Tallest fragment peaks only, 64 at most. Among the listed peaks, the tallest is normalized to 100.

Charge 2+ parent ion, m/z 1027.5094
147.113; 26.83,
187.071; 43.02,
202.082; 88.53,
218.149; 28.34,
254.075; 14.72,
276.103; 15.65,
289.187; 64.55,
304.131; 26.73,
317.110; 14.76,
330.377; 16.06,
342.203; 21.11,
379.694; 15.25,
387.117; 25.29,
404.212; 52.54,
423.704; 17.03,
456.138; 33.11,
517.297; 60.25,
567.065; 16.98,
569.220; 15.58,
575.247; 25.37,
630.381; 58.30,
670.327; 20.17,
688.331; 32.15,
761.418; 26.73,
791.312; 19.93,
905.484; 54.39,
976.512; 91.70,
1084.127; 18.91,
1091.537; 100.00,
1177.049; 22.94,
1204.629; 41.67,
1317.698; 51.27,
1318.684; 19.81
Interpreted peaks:
y1: 147.113
y2: 218.149
y3: 289.187
y4: 404.212
y5: 517.297
y6: 630.381
y7: 761.418
y9: 905.484
y10: 976.512
y11: 1091.537
y12: 1204.629
y13: 1317.698
b3-H2O: 304.131
int. DA: 187.071
int. SN: 202.082
int. GSM: 276.103
int. NSD: 317.110
int. LLD: 342.203
Possible identities:
* FSSNSDVLLDAGSMLLDAAK (very high)
PTMs: none; Molecular formula: C88H144N22O32S; Precursor mass error: +0.2 ppm; Explained intensity: 73%; Backbone bonds with an ion: 12 of 19; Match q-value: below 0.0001; Taxon: Priestia megaterium; Measured neutral mass: 2053.004 Da; Order taken from the database: F1-V7, G12-S13

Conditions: The biological source of the sample is Priestia megaterium NBRC 15308 = ATCC 14581. Experimental condition: strain: NBRC 15308 (ATCC 14581). The digesting enzyme was trypsin. Mass spectrometer used: Q Exactive.